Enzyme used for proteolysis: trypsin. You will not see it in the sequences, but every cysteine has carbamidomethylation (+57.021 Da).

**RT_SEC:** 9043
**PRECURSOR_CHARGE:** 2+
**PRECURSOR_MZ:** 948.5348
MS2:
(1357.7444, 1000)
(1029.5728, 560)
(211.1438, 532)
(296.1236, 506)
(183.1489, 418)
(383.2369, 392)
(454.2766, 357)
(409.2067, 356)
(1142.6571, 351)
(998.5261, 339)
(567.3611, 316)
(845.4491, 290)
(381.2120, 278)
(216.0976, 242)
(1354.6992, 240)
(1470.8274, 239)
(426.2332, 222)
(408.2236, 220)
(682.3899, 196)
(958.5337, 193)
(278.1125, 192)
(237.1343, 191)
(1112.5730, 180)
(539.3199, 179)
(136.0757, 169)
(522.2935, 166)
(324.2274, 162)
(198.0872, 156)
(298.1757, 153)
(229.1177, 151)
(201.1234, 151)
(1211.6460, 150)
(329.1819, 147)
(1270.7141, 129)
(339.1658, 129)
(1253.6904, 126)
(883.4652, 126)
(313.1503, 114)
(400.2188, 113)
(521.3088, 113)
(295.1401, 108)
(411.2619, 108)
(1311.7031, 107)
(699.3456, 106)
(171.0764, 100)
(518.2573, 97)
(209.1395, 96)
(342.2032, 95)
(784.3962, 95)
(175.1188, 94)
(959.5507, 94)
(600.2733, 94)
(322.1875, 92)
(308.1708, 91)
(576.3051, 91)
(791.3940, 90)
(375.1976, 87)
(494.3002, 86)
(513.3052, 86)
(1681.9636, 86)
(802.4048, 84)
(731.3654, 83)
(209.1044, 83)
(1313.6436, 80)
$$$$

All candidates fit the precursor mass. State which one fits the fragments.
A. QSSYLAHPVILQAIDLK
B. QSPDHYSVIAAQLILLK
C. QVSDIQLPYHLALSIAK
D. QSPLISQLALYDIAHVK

(D)
Compare the matched b and y ions: 1 for A, 2 for B, 0 for C and 15 for D.

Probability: 99%
Interpreted peaks: 383.2369 = y3; 454.2766 = y4; 567.3611 = y5; 682.3899 = y6; 845.4491 = y7; 958.5337 = y8; 1029.5728 = y9; 1142.6571 = y10; 1270.7141 = y11; 1357.7444 = y12; 1470.8274 = y13; 216.0976 = b2; 313.1503 = b3; 426.2332 = b4; 539.3199 = b5; 1253.6904 = y11-17; 198.0872 = b2-18; 295.1401 = b3-18; 296.1236 = b3-17; 408.2236 = b4-18; 409.2067 = b4-17; 521.3088 = b5-18; 522.2935 = b5-17; 1311.7031 = b12-18; 183.1489 = internal-PL-28; 201.1234 = internal-IS; 209.1044 = internal-AH; 209.1395 = internal-HV-28; 211.1438 = internal-PL; 229.1177 = internal-DI; 237.1343 = internal-HV; 298.1757 = internal-SPL; 308.1708 = internal-AHV; 322.1875 = internal-IAH; 324.2274 = internal-PLI; 329.1819 = internal-ISQ; 400.2188 = internal-SQLA; 411.2619 = internal-SPLI; 136.0757 = imm. Y